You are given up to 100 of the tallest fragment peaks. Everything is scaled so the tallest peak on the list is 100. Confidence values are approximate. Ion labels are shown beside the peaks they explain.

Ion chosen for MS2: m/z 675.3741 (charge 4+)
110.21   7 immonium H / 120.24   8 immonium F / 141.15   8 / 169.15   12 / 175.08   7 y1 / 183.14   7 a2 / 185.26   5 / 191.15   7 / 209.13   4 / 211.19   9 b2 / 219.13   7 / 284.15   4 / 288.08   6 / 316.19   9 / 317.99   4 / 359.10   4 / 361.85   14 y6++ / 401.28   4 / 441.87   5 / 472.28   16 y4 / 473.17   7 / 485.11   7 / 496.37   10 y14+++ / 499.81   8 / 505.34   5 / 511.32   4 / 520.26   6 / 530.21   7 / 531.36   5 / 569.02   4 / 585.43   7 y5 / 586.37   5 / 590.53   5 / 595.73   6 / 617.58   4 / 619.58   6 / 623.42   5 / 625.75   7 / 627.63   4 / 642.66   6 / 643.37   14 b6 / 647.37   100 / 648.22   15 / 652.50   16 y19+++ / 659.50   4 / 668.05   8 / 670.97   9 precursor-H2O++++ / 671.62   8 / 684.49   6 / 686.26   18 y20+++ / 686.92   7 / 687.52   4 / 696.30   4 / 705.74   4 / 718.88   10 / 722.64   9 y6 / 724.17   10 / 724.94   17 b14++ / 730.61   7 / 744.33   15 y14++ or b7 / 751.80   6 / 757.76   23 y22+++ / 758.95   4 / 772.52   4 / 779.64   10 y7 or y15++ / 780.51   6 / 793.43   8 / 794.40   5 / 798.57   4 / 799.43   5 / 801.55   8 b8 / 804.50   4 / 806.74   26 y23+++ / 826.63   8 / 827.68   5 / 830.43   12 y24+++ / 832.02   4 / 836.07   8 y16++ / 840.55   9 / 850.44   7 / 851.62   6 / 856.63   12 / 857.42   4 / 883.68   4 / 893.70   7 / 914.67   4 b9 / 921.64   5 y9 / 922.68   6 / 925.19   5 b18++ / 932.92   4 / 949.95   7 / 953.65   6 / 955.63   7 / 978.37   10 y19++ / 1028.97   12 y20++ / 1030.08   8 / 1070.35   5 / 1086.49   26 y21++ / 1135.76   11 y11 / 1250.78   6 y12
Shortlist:
#1 IPAFVDTGLNLAHVDDVAAGHLLALR, 0.99
Theoretical neutral mass: 2697.4602 Da | Precursor error: +2.6 ppm | Matched intensity: 40% | Cleavages seen: 18 of 25 | Observed mass: 2697.467 Da | Stretches of unproven order: I1-P2, L11-A12, H13-V14, D16-V17, A19-G20, L23-L25

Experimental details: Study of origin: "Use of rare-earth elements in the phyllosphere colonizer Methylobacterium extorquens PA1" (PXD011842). The sample derives from Methylorubrum extorquens PA1. Sample conditions: strain: PA1; material: bacterial cells. Protein digestion was performed with trypsin. Spectra were acquired by HCD fragmentation; the instrument was Orbitrap Fusion. Fragment masses are of low resolution, good to about 0.5 m/z.